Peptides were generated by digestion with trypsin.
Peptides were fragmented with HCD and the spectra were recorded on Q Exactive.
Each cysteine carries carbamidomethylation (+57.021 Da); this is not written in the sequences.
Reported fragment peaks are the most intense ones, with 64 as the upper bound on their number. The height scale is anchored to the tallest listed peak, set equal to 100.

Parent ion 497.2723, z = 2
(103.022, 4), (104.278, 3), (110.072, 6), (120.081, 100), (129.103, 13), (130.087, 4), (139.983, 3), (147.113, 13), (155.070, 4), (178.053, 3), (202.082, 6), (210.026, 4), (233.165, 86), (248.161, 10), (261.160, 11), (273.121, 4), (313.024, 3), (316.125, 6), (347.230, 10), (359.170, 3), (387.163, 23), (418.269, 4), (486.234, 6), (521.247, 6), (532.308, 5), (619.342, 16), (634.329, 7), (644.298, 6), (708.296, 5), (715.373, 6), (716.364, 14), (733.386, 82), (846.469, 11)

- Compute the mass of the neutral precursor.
  It is 992.530 Da, since (m/z − 1.00728) × 2 gives that value.

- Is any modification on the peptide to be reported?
  None to report.

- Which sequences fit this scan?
  FINSNAVTK (very strong)

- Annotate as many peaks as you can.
  120.081  F immonium
129.103  y1-H2O
130.087  y1-NH3
147.113  y1
202.082  int NS
233.165  a2
248.161  y2
261.160  b2
273.121  int SNA
316.125  int NSN
347.230  y3
387.163  int NSNA
418.269  y4
532.308  y5
619.342  y6
715.373  y7-H2O
716.364  y7-NH3
733.386  y7
846.469  y8